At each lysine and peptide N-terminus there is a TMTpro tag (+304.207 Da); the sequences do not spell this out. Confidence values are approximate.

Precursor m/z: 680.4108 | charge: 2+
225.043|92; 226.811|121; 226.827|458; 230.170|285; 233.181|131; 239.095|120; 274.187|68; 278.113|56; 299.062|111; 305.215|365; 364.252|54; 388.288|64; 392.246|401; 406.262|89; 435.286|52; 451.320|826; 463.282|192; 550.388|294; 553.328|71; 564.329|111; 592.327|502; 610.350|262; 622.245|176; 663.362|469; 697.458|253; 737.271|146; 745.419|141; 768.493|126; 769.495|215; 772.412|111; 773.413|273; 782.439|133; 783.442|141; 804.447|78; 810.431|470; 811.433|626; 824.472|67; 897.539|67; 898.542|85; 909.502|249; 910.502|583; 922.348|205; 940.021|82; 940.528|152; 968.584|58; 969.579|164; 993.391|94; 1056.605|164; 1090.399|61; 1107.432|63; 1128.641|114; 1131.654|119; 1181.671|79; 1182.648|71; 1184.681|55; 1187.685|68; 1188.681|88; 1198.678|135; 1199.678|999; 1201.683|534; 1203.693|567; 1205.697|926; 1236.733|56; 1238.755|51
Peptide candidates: {"SAEAFVK": "very strong, 99%"}
Monoisotopic mass: 1358.8055 Da; Precursor mass error: +1.1 ppm; Bond coverage: 6 of 6; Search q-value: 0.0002; Protein: Phosphoesterase (Bd3503, Q6MHN7); Position in protein: 96-102; Precursor neutral mass: 1358.807 Da
Assignments: y1 +K at 451.320, y2 +V at 550.388, y3 +F at 697.458, y4 +A at 768.493, y5 +E at 897.539, y6 +A at 968.584, b1 +S at 392.246, b2 +A at 463.282, b3 +E at 592.327, b4 +A at 663.362, b5 +F at 810.431, b6 +V at 909.502, a1 at 364.252, a2 at 435.286, a3 at 564.329, a5 at 782.439, cleaved tag at 305.215

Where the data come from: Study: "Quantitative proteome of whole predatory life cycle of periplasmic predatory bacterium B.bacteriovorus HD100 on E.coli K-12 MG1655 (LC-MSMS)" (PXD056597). The origin of the sample is Bdellovibrio bacteriovorus HD100. Sample details: strain: HD100 and K-12 MG1655; material: cell pellet; genotype: wild type; medium: Ca/HEPES buffer. Digestion was done with trypsin. Source instrument: Orbitrap Fusion Lumos.